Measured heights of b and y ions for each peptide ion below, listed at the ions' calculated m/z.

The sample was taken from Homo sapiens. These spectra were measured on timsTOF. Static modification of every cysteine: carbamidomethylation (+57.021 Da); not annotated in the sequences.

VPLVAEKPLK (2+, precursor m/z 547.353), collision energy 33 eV
260.197 27 y2
310.213 4 b3
357.250 100 y3
409.281 20 b4
485.345 49 y4
609.361 18 b6
614.387 27 y5
685.424 30 y6
737.456 73 b7
784.493 95 y7
897.577 26 y8
994.630 4 y9

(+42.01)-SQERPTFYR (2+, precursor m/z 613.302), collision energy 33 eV
543.252 52 b4
586.298 94 y4
640.305 16 b5
683.351 100 y5
741.353 85 b6
888.421 71 b7
968.495 37 y7
1051.484 78 b8

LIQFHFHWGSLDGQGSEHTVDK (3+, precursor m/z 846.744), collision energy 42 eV
227.175 27 b2
262.140 17 y2
300.161 27 y5++
355.234 28 b3
361.208 38 y3
436.709 19 y8++
462.248 64 b7++
462.256 100 y4
500.738 36 y9++
502.302 22 b4
529.249 33 y10++
555.288 23 b8++
583.798 35 b9++
586.763 20 y11++
599.315 33 y5
627.314 40 b10++
639.361 33 b5
643.305 61 y12++
683.856 28 b11++
715.331 80 y14++
728.357 21 y6
741.370 38 b12++
769.881 26 b13++
786.430 16 b6
808.371 28 y15++
815.389 17 y7
833.910 40 b14++
862.421 26 b15++
872.411 66 y8
876.900 31 y16++
923.489 19 b7
950.435 13 y17++
970.458 25 b17++
1000.469 31 y9
1018.964 41 y18++
1038.987 12 b18++
1057.491 67 y10
1089.511 16 b19++
1092.498 39 y19++
1109.568 16 b8
1139.045 32 b20++
1156.528 49 y20++
1166.589 11 b9
1172.518 17 y11
1196.559 14 b21++
1253.621 7 b10
1285.602 16 y12
1372.634 18 y13
1429.655 17 y14
1481.732 26 b12

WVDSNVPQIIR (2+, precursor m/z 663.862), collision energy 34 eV
401.182 37 b3
401.287 46 y3
529.346 33 y4
602.257 72 b5
626.398 100 y5
701.325 13 b6
725.467 34 y6
839.510 20 y7
926.542 33 y8
1041.569 61 y9
1140.637 35 y10